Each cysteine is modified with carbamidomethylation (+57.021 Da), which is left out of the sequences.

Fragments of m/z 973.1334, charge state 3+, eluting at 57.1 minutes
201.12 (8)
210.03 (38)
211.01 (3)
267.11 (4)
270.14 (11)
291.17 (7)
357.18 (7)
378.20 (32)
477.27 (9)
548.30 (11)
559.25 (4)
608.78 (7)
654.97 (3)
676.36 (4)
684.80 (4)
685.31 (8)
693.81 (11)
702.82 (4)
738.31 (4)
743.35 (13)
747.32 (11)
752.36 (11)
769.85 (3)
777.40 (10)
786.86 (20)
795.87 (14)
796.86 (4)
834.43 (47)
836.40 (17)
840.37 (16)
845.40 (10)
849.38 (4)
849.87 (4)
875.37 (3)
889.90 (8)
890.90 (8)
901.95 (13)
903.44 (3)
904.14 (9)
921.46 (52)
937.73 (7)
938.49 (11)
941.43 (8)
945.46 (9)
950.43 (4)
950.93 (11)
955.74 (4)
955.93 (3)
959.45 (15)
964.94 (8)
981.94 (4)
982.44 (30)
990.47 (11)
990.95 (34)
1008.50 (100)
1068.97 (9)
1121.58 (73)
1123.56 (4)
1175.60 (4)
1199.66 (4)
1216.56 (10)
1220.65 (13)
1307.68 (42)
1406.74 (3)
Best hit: FCKYEH[Oxidation]DDIVSTVSVLSSGTQAVSGSK
Confidence in the match: speculative
Marked peaks: 201.12 int(TV), 291.17 y3, 378.20 y4, 477.27 y5, 548.30 y6, 676.36 y7, 747.32 b12-H2O^2, 777.40 y8, 796.86 b13-H2O^2, 834.43 y9, 840.37 b14-H2O^2, 849.38 b14^2, 889.90 b15-H2O^2, 921.46 y10, 1008.50 y11, 1121.58 y12, 1220.65 y13, 1307.68 y14, 1406.74 y15

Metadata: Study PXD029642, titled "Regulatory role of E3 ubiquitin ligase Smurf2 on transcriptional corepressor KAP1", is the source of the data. Sample species: Homo sapiens. Digestion enzyme: trypsin. The peptide ions were fragmented by HCD; the mass spectrometer was Q Exactive.